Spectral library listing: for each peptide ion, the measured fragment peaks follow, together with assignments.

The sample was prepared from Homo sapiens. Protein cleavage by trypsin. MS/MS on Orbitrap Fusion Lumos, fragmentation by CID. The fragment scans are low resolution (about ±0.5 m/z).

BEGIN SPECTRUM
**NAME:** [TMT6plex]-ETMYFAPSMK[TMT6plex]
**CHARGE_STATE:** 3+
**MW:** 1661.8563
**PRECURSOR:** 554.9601
m/z, intensità, assegnazione
230.24, 3, 
329.29, 7, 
330.28, 8, 
337.41, 15, 
346.46, 100, y4^2
347.25, 4, 
376.32, 17, y1
377.27, 6, y1 M+1
381.95, 12, y5^2
414.88, 4, 
418.84, 17, 
451.54, 26, b5^2
487.15, 66, b6^2
507.34, 10, y2
508.33, 4, y2 M+1
527.44, 13, 
534.15, 4, 
535.63, 5, 
537.30, 6, 
546.41, 9, 
570.50, 3, 
579.21, 5, 
594.41, 7, y3
595.43, 4, 
604.45, 3, 
635.81, 14, 
644.66, 6, 
673.50, 5, y4-H2O
674.43, 4, 
691.46, 30, y4
692.46, 19, 
754.42, 5, b4
755.41, 4, 
828.62, 9, 
836.54, 2, 
901.52, 6, b5
902.48, 8, 
972.55, 25, b6
973.55, 40, 
974.56, 4, 
END SPECTRUM
Probability correct: 99%

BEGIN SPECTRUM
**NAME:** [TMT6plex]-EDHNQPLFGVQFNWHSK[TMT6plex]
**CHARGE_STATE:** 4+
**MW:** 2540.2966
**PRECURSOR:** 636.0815
m/z, intensità, assegnazione
292.25, 5, 
306.29, 5, b3^2
363.19, 17, b4^2
363.82, 6, 
371.91, 16, 
376.35, 5, y1
413.41, 12, 
418.58, 8, 
427.43, 64, b5^2
463.35, 10, y2
474.33, 6, b2
475.67, 6, 
518.51, 7, 
524.49, 5, y6^2
532.54, 17, b7^2
547.41, 5, 
564.03, 32, y12^3
574.48, 8, 
588.63, 7, 
600.52, 15, y3
605.80, 5, 
606.50, 7, 
611.40, 12, b3
627.79, 19, 
666.71, 31, y9^2
681.03, 5, 
684.69, 6, 
725.39, 6, b4
740.22, 48, y10^2
741.10, 6, 
748.27, 4, 
797.04, 10, 
836.62, 8, 
844.96, 28, y12^2
845.63, 100, 
853.44, 14, b5
854.45, 7, b5 M+1
879.17, 6, 
900.63, 7, y5
901.53, 4, y5 M+1
END SPECTRUM
Probability correct: 99%

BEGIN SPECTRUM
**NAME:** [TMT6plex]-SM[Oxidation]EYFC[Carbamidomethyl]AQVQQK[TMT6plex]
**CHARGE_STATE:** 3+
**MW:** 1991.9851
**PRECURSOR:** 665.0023
m/z, intensità, assegnazione
307.96, 9, 
360.13, 8, 
366.43, 10, y4^2
376.31, 38, y1
377.31, 8, y1 M+1
452.49, 9, b5^2
487.38, 9, y2-NH3
504.37, 36, y2
505.36, 15, y2 M+1
522.53, 25, 
532.51, 28, b6^2
568.05, 38, b7^2
615.44, 12, y3-NH3
629.37, 7, 
632.36, 86, y3
633.48, 49, 
634.96, 20, 
643.55, 11, 
644.31, 13, 
645.61, 8, 
647.45, 13, 
648.49, 11, 
649.73, 13, 
653.75, 16, 
656.53, 20, 
681.69, 100, b9^2
682.48, 9, 
731.50, 17, y4
745.82, 8, b10^2
756.42, 9, b4 or y10-H2O^2
789.80, 8, 
810.01, 28, 
903.43, 16, b5
904.48, 16, 
1063.55, 7, b6
1064.50, 10, 
1135.55, 10, 
1262.64, 7, b8
1263.59, 8, 
1362.66, 11, 
END SPECTRUM
Probability correct: 99%